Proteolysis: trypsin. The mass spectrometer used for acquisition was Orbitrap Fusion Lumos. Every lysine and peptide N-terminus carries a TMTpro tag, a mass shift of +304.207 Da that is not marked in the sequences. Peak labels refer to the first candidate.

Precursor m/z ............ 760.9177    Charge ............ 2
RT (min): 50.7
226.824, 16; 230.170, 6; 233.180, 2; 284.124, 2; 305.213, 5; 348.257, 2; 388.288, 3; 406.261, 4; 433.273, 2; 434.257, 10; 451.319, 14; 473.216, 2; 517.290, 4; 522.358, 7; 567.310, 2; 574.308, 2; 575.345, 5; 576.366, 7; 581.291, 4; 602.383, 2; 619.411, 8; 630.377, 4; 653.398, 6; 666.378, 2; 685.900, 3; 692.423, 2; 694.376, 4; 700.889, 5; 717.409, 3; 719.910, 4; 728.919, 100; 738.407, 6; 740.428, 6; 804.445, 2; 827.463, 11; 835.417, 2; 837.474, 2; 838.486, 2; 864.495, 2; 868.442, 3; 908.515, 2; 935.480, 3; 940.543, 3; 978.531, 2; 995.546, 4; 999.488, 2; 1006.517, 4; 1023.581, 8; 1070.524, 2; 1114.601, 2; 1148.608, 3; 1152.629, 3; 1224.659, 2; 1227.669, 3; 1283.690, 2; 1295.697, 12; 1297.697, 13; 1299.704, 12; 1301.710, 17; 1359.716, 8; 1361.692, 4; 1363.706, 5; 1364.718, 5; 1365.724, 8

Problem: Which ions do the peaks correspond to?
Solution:
451.319  y(1)
522.358  y(2)
653.398  y(3)
740.428  y(4)
827.463  y(5)
940.543  y(6)
434.257  b(1)
581.291  b(2)
694.376  b(3)
868.442  b(5)
999.488  b(6)
1070.524  b(7)
1023.581  y(7)-CH4SO
630.377  b(3)-CH4SO
717.409  b(4)-CH4SO
804.445  b(5)-CH4SO
935.480  b(6)-CH4SO
1006.517  b(7)-CH4SO
406.261  a(1)
666.378  a(3)
728.919  precursor-CH4SO++
305.213  whole tag

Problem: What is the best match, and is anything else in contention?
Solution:
- EM(+15.99)ISSMAK 0.99